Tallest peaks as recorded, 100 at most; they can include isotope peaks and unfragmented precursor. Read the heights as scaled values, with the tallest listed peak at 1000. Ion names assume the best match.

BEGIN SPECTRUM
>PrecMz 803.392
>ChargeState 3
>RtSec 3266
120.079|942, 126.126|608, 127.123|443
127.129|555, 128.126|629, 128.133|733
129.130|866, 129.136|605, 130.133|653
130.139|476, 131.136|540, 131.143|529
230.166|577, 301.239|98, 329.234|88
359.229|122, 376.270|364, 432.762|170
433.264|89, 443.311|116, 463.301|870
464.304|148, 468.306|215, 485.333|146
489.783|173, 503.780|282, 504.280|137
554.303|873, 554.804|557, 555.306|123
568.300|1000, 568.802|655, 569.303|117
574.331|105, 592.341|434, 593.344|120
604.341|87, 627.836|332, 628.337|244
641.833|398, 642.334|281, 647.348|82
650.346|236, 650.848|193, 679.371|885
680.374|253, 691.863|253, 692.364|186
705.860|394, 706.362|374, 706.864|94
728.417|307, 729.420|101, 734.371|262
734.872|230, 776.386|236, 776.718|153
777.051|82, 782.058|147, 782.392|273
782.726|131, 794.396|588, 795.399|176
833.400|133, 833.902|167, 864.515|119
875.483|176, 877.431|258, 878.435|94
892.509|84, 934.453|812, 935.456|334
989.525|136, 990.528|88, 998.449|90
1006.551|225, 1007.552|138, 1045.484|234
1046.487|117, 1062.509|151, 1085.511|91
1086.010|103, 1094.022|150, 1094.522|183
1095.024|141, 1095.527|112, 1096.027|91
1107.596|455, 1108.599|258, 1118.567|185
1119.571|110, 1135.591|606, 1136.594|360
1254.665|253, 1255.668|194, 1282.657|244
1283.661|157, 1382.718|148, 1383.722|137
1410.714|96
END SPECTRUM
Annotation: [(120.079, "Imm-F"), (126.126, "reporter"), (127.123, "reporter"), (127.129, "reporter"), (128.126, "reporter"), (128.133, "reporter"), (129.130, "reporter"), (129.136, "reporter"), (130.133, "reporter"), (130.139, "reporter"), (131.136, "reporter"), (131.143, "reporter"), (230.166, "tag ion"), (301.239, "a1"), (329.234, "b1"), (376.270, "y1"), (463.301, "y2"), (464.304, "y2 isotope"), (468.306, "b2-17"), (485.333, "b2"), (503.780, "b6^2"), (504.280, "b6^2 isotope"), (568.300, "b7^2"), (568.802, "b7^2 isotope"), (569.303, "b7^2 2nd isotope"), (574.331, "y3-18"), (592.341, "y3"), (593.344, "y3 isotope"), (641.833, "b8^2"), (642.334, "b8^2 isotope"), (679.371, "y4"), (680.374, "y4 isotope"), (705.860, "b9^2"), (706.362, "b9^2 isotope"), (706.864, "b9^2 2nd isotope"), (728.417, "b4-17"), (729.420, "b4-17 isotope"), (734.371, "b10^2"), (734.872, "b10^2 isotope"), (776.386, "y5-18"), (782.058, "prec-64^3"), (782.392, "prec-64^3 isotope"), (782.726, "prec-64^3 2nd isotope"), (794.396, "y5"), (795.399, "y5 isotope"), (864.515, "a5"), (875.483, "b5-17"), (877.431, "y6-64"), (878.435, "y6-64 isotope"), (892.509, "b5"), (934.453, "y7-64"), (935.456, "y7-64 isotope"), (989.525, "b6-17"), (990.528, "b6-17 isotope"), (998.449, "y7"), (1006.551, "b6"), (1007.552, "b6 isotope"), (1062.509, "y8-64"), (1107.596, "a7"), (1108.599, "a7 isotope"), (1118.567, "b7-17"), (1119.571, "b7-17 isotope"), (1135.591, "b7"), (1136.594, "b7 isotope"), (1254.665, "a8"), (1255.668, "a8 isotope"), (1282.657, "b8"), (1283.661, "b8 isotope"), (1382.718, "a9"), (1383.722, "a9 isotope"), (1410.714, "b9")]
Peptide candidates:
1. (tmt)-VRPYFNEFQGM(ox)DSESK(tmt) [very high]
Modifications: a TMT 6/10/11-plex tag on the N-terminus, oxidation on M11 and a TMT 6/10/11-plex tag on K16
Chemical formula: C101[13C]8H164N24[15N]2O33S
Intensity explained: 81%
Backbone bonds with an ion: 13 of 15
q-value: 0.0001
Taxon: Mus musculus
Observed mass: 2407.154 Da

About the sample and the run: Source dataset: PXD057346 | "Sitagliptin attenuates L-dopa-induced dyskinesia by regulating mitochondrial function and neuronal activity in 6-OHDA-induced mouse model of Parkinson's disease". The analysed material came from Mus musculus. Recorded for this sample: run type: fraction series; material: striatum; mixed conditions: vehicle + L-dopa and sitagliptin + L-dopa; fraction: fraction 01. Peptides were produced with trypsin as the protease. Instrument: Orbitrap Exploris 240; fragmentation: HCD.